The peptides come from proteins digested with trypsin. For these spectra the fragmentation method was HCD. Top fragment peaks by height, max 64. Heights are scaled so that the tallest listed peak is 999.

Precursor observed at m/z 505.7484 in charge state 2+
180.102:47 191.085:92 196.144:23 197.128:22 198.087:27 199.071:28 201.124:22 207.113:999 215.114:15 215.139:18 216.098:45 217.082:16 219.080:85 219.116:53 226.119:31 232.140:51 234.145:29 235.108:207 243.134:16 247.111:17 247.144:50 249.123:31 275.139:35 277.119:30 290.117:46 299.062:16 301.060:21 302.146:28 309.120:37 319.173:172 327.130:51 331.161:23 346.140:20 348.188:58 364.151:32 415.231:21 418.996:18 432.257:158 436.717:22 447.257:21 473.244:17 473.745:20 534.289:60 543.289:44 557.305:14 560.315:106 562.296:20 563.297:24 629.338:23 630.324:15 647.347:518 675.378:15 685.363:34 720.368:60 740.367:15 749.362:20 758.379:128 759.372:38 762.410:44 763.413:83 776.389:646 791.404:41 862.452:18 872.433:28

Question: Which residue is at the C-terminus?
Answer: Arginine, written R.

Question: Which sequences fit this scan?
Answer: SFESQLSGR [very high, 99%]

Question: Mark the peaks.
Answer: 232.140 is y2+, 319.173 is y3+, 432.257 is y4+, 560.315 is y5+, 647.347 is y6+, 776.389 is y7+, 235.108 is b2+, 364.151 is b3+, 215.114 is y2-NH3+, 302.146 is y3-NH3+, 415.231 is y4-NH3+, 543.289 is y5-NH3+, 629.338 is y6-H2O+, 630.324 is y6-NH3+, 758.379 is y7-H2O+, 346.140 is b3-H2O+, 207.113 is a2+, 198.087 is SQ-H2O internal, 199.071 is ES-H2O internal, 201.124 is LS internal, 216.098 is SQ internal, 217.082 is ES internal, 249.123 is FE-CO internal, 277.119 is FE internal
Further peaks fit a co-eluting peptide: M[Oxidation]AAWSVNSK/2 at m/z 505.24, with 219.080 is b2+, 234.145 is y2+, 290.117 is b3+, 348.188 is y3+, 447.257 is y4+, 534.289 is y5+, 720.368 is y6+, 791.404 is y7+